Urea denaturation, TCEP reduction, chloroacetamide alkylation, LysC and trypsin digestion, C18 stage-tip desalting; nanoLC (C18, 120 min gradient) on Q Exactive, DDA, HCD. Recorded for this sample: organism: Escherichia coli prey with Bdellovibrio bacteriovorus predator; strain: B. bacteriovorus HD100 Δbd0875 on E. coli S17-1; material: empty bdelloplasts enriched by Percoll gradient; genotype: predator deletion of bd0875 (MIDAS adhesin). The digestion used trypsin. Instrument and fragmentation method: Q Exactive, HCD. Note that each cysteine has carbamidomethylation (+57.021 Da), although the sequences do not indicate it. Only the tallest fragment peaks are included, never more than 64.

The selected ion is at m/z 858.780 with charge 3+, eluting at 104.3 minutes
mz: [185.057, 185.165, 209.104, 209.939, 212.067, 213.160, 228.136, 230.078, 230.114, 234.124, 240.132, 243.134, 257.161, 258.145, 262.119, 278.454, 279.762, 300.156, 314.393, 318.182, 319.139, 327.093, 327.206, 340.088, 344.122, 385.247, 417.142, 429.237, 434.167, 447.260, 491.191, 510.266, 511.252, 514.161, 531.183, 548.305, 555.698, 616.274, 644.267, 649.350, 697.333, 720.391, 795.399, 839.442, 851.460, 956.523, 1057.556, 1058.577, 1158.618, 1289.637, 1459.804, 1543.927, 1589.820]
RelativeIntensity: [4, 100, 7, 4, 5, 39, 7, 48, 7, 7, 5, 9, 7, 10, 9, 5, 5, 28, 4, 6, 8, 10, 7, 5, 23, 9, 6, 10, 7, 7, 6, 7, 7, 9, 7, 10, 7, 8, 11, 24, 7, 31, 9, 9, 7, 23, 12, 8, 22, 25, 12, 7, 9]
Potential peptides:
1. VINDNFGIIEGLMTTVHATTATQK: good, 90%
Elemental formula: C112H184N30O37S
Monoisotopic mass: 2573.3159 Da
Residues whose order the peaks leave open: V1-I2, D4-I8, I9-L12, V16-H17, A21-K24
Labelled peaks: 447.260 y4 | 548.305 y5 | 649.350 y6 | 720.391 y7 | 956.523 y9 | 1057.556 y10 | 1158.618 y11 | 1289.637 y12 | 851.460 y16^2 | 213.160 b2 | 327.206 b3 | 257.161 y2-18 | 258.145 y2-17 | 839.442 y8-18 | 185.165 a2 | 209.104 int. HA | 228.136 int. IN | 230.078 int. ND | 230.114 int. TQ | 234.124 int. NF-28 | 243.134 int. IE | 262.119 int. NF | 300.156 int. IEG | 318.182 int. FGI | 319.139 int. NFG | 344.122 int. NDN | 434.167 int. DNFG | 491.191 int. NDNF